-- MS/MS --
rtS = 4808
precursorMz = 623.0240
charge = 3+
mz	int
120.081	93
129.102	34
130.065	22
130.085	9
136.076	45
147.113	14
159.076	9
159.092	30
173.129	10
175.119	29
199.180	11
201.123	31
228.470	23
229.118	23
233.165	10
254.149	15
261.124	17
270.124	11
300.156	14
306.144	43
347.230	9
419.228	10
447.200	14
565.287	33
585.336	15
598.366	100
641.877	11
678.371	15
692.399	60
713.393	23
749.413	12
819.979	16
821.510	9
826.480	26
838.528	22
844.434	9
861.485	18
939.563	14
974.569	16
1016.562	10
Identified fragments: [(175.119, "y1"), (838.528, "y7"), (692.399, "y11(2+)"), (819.979, "y14(2+)"), (229.118, "b2"), (300.156, "b3"), (201.123, "a2"), (447.200, "internal PYW"), (136.076, "Imm-Y"), (159.092, "Imm-W")]
Best hit: VEAALPYWVPLSLRPR
Confidence in the match: very likely, 90%
Chemical formula: C89H139N23O21 | Theoretical neutral mass: 1866.0516 Da | Precursor mass error: -0.8 ppm | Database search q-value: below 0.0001 | Protein match: Uncharacterized protein C16orf95 (C16orf95, Q9H693) | Position in protein: 93-108

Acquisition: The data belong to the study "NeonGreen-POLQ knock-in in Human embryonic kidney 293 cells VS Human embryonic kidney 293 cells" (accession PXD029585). The analysed material came from Homo sapiens. The sample: strain: HEK-293T; material: nuclear extract; extract: mNeonGreen-Trap immunoprecipitation. Digestion was done with trypsin. Setup: Orbitrap Exploris 480, HCD.